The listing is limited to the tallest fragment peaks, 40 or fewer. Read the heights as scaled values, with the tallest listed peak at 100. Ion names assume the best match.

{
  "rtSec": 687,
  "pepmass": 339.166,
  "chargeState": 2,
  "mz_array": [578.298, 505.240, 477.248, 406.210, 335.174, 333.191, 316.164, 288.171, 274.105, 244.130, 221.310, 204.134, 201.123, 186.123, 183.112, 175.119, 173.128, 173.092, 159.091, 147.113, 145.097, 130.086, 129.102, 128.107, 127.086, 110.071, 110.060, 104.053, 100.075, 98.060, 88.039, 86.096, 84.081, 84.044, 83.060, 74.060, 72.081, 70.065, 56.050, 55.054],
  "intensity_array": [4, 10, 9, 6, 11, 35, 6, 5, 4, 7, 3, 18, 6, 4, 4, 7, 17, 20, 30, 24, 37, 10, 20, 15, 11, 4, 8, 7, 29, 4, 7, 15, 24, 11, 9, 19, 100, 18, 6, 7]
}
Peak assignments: a2 145.097, y3 333.191, b2 173.092, imm. T 74.060, y5 505.240, y1 175.119, imm. D 88.039, y3-NH3 316.164
Peptide: ATGDTGR
Confidence: 80%
Other possibilities: something else (confidence 20%)

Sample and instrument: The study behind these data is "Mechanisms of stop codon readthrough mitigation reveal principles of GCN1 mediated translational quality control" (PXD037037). Organisms in this study: Caenorhabditis elegans and Homo sapiens. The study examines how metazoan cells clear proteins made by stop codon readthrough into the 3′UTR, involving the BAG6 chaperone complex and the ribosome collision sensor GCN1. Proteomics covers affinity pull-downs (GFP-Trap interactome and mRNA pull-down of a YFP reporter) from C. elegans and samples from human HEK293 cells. The peptides result from digestion with trypsin. Peptides were fragmented with HCD and the spectra were recorded on Q Exactive HF.